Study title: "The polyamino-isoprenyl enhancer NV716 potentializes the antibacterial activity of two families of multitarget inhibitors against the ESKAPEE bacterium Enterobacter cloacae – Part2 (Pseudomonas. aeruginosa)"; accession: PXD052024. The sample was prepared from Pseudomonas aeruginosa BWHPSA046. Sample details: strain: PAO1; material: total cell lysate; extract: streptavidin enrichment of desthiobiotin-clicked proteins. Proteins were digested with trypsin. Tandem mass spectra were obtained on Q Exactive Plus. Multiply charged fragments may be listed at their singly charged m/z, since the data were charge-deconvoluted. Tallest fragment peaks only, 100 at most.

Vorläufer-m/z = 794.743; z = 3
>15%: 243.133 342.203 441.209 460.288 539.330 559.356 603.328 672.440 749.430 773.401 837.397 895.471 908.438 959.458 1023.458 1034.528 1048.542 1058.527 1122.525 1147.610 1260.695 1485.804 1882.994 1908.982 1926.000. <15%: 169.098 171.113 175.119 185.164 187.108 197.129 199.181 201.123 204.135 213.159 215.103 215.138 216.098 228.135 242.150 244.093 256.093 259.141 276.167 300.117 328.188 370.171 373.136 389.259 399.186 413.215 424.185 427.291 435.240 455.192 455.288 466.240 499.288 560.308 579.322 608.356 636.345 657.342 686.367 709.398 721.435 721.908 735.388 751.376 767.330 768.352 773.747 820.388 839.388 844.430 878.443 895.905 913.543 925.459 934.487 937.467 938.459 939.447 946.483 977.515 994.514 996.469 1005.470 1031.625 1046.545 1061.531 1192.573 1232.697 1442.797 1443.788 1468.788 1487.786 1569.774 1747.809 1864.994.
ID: GITNLHIPSDVIVDASM[Oxidation]PAM[Oxidation]IR
ID confidence: 99%
Mods: oxidation on M17 and oxidation on M20; Molecular formula: C102H172N28O33S2; Calculated monoisotopic mass: 2381.2083 Da; Bond coverage: 13 of 21; Stretches of unproven order: G1-I2, T3-L5, P8-D10, S16-M17, P18-A19, M20-I21
Interpreted peaks: y1 175.119; y3 435.240; y5 603.328; y7 837.397; y8 908.438; y9 1023.458; y10 1122.525; b2 171.113; b5 499.288; b6 636.345; b7 749.430; b10 1048.542; b11 1147.610; b12 1260.695; y5-CH4SO 539.330; y6-CH4SO 686.367; y7-CH4SO 773.401; y8-CH4SO 844.430; y9-CH4SO 959.458; y10-CH4SO 1058.527; a6 608.356; a7 721.435; a12 1232.697; int PSD 300.117; int DVI 328.188; int PSDV 399.186; int TNLH 466.240